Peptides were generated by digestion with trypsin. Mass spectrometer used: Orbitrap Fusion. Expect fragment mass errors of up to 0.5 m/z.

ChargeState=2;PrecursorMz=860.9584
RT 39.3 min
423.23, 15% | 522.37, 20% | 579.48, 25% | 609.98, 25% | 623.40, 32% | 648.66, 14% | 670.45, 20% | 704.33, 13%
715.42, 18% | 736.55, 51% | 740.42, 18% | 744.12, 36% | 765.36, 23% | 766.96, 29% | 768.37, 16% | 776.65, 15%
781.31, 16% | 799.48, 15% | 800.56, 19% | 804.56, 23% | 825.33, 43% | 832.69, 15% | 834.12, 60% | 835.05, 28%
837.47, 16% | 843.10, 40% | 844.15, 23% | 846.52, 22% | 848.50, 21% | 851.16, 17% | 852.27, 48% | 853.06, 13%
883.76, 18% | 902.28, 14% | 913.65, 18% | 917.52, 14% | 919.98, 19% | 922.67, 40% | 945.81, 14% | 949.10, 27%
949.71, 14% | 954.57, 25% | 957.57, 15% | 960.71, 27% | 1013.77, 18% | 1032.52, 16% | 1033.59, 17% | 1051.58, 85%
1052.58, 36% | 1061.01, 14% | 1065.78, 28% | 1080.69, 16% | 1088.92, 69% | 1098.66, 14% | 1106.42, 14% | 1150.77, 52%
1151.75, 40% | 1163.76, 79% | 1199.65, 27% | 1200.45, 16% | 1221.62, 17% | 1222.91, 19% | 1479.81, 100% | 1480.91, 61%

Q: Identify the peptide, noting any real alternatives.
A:
- IQGGGSAVESVLTDLFK: 0.99

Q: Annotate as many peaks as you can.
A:
522.37: y4
623.40: y5
736.55: y6
922.67: y8
1051.58: y9
1150.77: y10
1221.62: y11
1479.81: y15
740.42: y15++
804.56: y16++
670.45: b8
799.48: b9
1098.66: b12
1199.65: b13
1033.59: y9-H2O
781.31: b9-H2O
1080.69: b12-H2O
852.27: precursor-H2O++
1052.58: y9 iso1
1151.75: y10 iso1
1480.91: y15 iso1

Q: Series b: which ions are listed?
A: b8, b9, b12 and b13.

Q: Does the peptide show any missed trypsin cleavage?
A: Zero.